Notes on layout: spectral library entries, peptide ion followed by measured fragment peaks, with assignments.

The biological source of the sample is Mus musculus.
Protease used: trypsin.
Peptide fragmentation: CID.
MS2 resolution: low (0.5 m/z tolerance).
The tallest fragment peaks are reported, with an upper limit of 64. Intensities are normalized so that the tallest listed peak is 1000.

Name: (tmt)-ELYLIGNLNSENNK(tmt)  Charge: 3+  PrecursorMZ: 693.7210
376.35=67 y_1; 400.77=58
431.43=18; 459.60=20
481.15=19; 490.21=20
494.04=17; 500.21=23
501.09=58; 504.26=15
505.38=26; 573.28=97 b_8^2
574.02=15; 600.47=196
601.40=24; 604.37=34 y_3
615.86=16; 621.84=17
630.41=30 b_9^2; 639.18=25
641.47=23; 652.72=32
653.68=69; 662.04=21
664.40=99; 665.33=32
666.63=18; 667.54=48
668.57=31; 669.97=25
672.94=61; 673.62=52
675.45=90; 676.18=1000
677.28=30; 680.97=18
682.04=343; 683.20=30
684.79=25; 687.69=105 parent-18^3
688.56=25; 713.92=94 y_11-18^2
716.28=17; 721.26=24
729.38=16; 764.59=18
769.48=20; 772.53=22
776.40=28; 809.44=20
820.21=21; 851.65=22
852.57=50; 861.35=25
871.01=117; 871.98=25
877.61=18; 886.64=50
908.48=22; 917.46=19
918.52=17; 934.33=29 y_6
951.86=49; 1145.68=15
Match confidence: near certain

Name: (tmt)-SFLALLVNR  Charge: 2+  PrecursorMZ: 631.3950
230.26=33; 304.13=38
365.60=39; 374.24=32
376.26=115; 403.00=29
433.27=226; 465.27=214
473.81=46; 482.20=49
489.33=69; 516.92=93
530.26=114; 531.29=30
540.18=35; 547.25=153
557.29=63; 560.21=39
565.96=43; 573.37=417
577.15=41; 587.01=49
589.32=34; 596.24=41
603.23=93; 610.74=102
613.19=63; 614.20=56
616.20=53; 617.06=34
617.93=45; 619.57=172
622.80=1000 parent-18^2; 625.46=330
648.25=227 b_4; 659.86=53
664.41=164; 668.66=32
673.35=448; 685.19=43
701.66=33; 702.37=69
721.48=83; 730.28=83
738.54=78; 747.30=36
758.85=172; 761.33=86 b_5
794.91=154; 798.37=32
823.52=87; 874.36=62
929.24=52; 945.38=41
946.35=57; 963.39=41
973.43=38; 1032.38=88
1103.54=34; 1104.56=35
1106.39=38; 1107.41=32
1145.33=47; 1146.55=33
Match confidence: near certain

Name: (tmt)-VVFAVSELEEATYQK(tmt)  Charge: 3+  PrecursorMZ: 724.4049
376.23=164 y_1; 377.11=30 y_1 isotope
472.37=18; 486.21=14
487.06=33; 489.26=16
495.26=49; 503.24=26
504.29=399 y_2; 505.35=52 y_2 isotope
537.79=25 b_8^2; 574.34=18
578.08=12; 592.49=35
602.17=45; 603.30=12
617.30=27; 631.76=23
650.24=11; 667.03=178 b_10^2
668.38=21; 688.41=12
689.42=27; 696.91=15
698.00=23; 700.49=13
702.27=151 b_11^2; 703.06=49
704.94=14; 706.60=25
712.57=77; 713.56=39
715.28=27; 718.48=240 parent-18^3
738.73=16; 743.20=14
743.86=132 b_12-18^2; 744.60=14
745.31=22 b_5; 746.06=16
752.90=227 b_12^2; 759.75=12
768.22=50; 769.10=28
795.58=15; 811.33=11
821.29=11; 824.47=13
825.48=1000 b_13-18^2; 826.74=42
832.35=14; 834.31=54 b_13^2
839.41=36 y_5; 842.42=13
889.75=19; 898.65=56 b_14^2
899.37=12; 907.79=12
961.64=11; 968.55=12
989.48=21; 1025.32=14
1183.31=26; 1203.52=12
Match confidence: near certain

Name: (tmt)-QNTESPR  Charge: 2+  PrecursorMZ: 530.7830
158.17=25 y_1-17; 175.12=93 y_1
212.29=23; 230.23=88
247.27=23; 255.19=197 y_2-17
272.27=87 y_2; 283.47=82
323.27=24; 324.28=38
329.23=40; 330.30=46 a_1
331.45=69; 341.22=47 y_3-18
342.44=74; 358.27=123 b_1
359.29=734 y_3; 360.27=51 y_3 isotope
422.62=29; 464.66=40
467.33=27; 471.25=25 y_4-17
472.33=104 b_2; 473.31=34 b_2 isotope
476.63=30; 478.19=25
482.48=37; 488.27=32 y_4
491.74=31; 495.65=103
498.81=47; 499.82=23
500.56=23; 506.85=38
508.79=218; 509.74=108
512.65=76; 513.36=178
514.33=78; 515.82=329
522.02=846 parent-18^2; 565.25=40
566.34=31; 573.27=91 b_3
589.06=103; 658.20=44
674.26=91; 684.30=38 b_4-18
686.16=40; 702.25=1000 b_4
703.38=288 y_6; 720.26=44
761.25=29; 771.21=60
772.32=27; 789.45=609 b_5
824.34=23; 831.31=95
886.36=67; 902.28=118
903.34=160; 904.28=195
905.32=277; 906.36=146
Match confidence: near certain

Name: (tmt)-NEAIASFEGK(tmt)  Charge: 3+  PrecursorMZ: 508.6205
272.60=30; 277.04=41
281.78=21; 355.29=68
364.01=21; 364.73=34 b_5^2
376.23=89 y_1; 398.93=72
408.14=60 b_6^2; 412.04=62
418.75=35; 426.21=106
433.20=506 y_2; 434.27=67
435.17=22; 450.98=42
452.58=21; 455.97=37
464.20=18; 468.43=28
472.07=18; 472.80=587 b_7-18^2
476.19=84; 477.14=20
478.06=18; 479.97=20
481.10=21; 482.01=1000 b_7^2
483.20=27; 487.55=783
488.49=17; 490.84=153 y_7^2
491.58=90; 492.23=74
493.32=25; 494.33=36
495.60=19; 496.29=40
497.04=23; 499.73=149
501.20=62; 502.62=282 parent-18^3
518.29=17; 528.54=20
531.72=28; 537.12=18
546.26=784 b_8^2; 547.37=18
551.91=19; 561.07=68
562.27=307 y_3; 574.64=161 b_9^2
587.26=21; 588.16=17
657.07=46; 674.06=48
675.50=18; 682.03=17
709.26=19; 728.18=52 b_5
797.14=31; 815.13=75
816.13=18; 962.11=18
Match confidence: near certain

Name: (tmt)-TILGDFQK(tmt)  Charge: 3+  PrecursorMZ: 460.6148
230.18=31; 243.50=51
244.11=62; 252.68=214 y_2^2
276.04=98; 286.20=25
288.14=37; 317.80=65
326.25=184 y_3^2; 345.20=20
359.25=34; 365.36=65
375.22=78; 376.12=799 y_1
377.11=187 y_1 isotope; 383.81=28
394.77=33; 403.32=58
412.23=54 y_5^2; 415.41=33
416.24=30; 417.15=42
424.81=156; 429.06=29
430.09=97 b_6-18^2 or b_6-17^2; 431.00=40
432.19=51; 433.01=23
433.78=22; 434.71=100
435.82=20; 437.83=39
438.79=1000 b_6^2; 439.91=31
441.88=28; 442.92=140
444.09=104; 445.18=44
446.19=67; 446.83=54
447.95=65; 448.95=226
450.96=54; 451.73=140
452.62=37; 453.59=42
454.53=828 parent-18^3; 455.28=65
475.16=25; 487.18=43 y_2-17
493.77=257 b_7-18^2; 502.75=349 b_7^2
504.20=413 y_2; 505.31=81 y_2 isotope
543.01=39; 557.24=199 b_3
558.47=56; 603.07=34
614.27=42 b_4; 729.21=431 b_5
730.23=133 b_5 isotope; 756.27=20
876.19=107; 877.25=49
Match confidence: near certain